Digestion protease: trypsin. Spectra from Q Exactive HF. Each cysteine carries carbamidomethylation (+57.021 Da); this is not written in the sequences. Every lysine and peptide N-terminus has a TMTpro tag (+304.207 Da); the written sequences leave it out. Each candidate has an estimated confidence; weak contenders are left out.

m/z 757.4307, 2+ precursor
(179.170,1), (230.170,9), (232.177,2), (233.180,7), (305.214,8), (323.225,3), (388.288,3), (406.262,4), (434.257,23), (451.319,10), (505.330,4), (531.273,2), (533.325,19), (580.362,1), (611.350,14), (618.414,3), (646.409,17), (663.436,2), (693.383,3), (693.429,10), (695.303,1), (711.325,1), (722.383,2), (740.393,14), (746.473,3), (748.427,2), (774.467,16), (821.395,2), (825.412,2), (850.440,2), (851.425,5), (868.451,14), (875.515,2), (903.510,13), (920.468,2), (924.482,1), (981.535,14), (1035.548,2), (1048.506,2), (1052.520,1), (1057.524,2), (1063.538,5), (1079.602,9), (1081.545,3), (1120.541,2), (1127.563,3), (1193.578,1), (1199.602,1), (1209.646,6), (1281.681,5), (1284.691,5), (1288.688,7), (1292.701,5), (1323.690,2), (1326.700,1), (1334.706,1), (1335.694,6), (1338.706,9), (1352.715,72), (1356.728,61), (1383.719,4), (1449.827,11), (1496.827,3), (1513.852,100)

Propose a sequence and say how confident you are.
1) EVLQECK	high, 99%

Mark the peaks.
305.214 -> cleaved tag, 406.262 -> a1, 434.257 -> b1, 451.319 -> y1, 505.330 -> a2, 533.325 -> b2, 611.350 -> y2, 618.414 -> a3, 646.409 -> b3, 722.383 -> y3-H2O, 740.393 -> y3, 746.473 -> a4, 748.427 -> precursor-H2O++, 774.467 -> b4, 850.440 -> y4-H2O, 851.425 -> y4-NH3, 868.451 -> y4, 875.515 -> a5, 903.510 -> b5, 981.535 -> y5, 1035.548 -> a6, 1063.538 -> b6, 1513.852 -> precursor

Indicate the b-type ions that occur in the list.
b1, b2, b3, b4, b5 and b6.

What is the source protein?
Protein Dr1 (Dr1, Q5XI68), residues 89 to 95.

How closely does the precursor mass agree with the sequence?
The calculated value is m/z 757.4306, and the resulting error is +0.1 ppm.

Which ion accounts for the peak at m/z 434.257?
The peak at m/z 434.257 is b1: the first residue (E), charge 1+.